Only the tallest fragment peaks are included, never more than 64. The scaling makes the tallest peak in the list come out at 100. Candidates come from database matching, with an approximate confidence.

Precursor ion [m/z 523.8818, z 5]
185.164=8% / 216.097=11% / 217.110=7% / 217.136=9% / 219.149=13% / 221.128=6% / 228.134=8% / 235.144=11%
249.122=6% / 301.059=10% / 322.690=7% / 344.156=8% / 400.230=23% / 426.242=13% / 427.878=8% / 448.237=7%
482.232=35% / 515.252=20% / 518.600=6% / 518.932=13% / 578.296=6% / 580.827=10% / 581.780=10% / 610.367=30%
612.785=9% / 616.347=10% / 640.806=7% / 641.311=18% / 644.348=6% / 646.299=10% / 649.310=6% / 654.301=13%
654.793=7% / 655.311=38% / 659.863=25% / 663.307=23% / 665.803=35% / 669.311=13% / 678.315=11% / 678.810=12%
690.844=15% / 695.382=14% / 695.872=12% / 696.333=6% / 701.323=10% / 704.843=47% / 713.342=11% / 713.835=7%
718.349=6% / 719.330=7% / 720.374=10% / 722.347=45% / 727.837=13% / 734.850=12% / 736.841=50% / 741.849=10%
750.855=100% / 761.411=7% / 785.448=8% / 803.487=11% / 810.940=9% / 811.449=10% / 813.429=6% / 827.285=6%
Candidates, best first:
#1 SQGAIQGRPPYAASAEEVAKELKSK (confidence 90%)
Molecular formula: C113H187N33O38
Mass error: +0.4 ppm
Intensity explained: 12%
Bonds covered: 10 of 24
Species: Mus musculus
Precursor neutral mass: 2614.373 Da
Order not fixed by the main ion series: S1-Q2, G3-A4, Q6-P9, P10-Y11, E16-V18, A19-K25
Fragment ions: 803.49: y7, 580.83: y10++ +EEV, 616.35: y11++ +A, 659.86: y12++ +S, 695.38: y13++ +A, 720.37: y20+++, 216.10: b2 +SQ, 344.16: b4 +GA, 448.24: b9++, 578.30: b11++ +PY

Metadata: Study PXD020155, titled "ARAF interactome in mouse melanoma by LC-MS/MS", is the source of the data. Organism(s): Mus musculus. Experimental condition: strain: NRAS-mutated mouse melanoma cells; material: cultured melanoma cells; medium: HAM F-12 with 10% fetal bovine serum; extract: anti-ARAF immunoprecipitation, on-bead tryptic digest. Enzyme used for proteolysis: trypsin. Instrument: Q Exactive HF-X, HCD.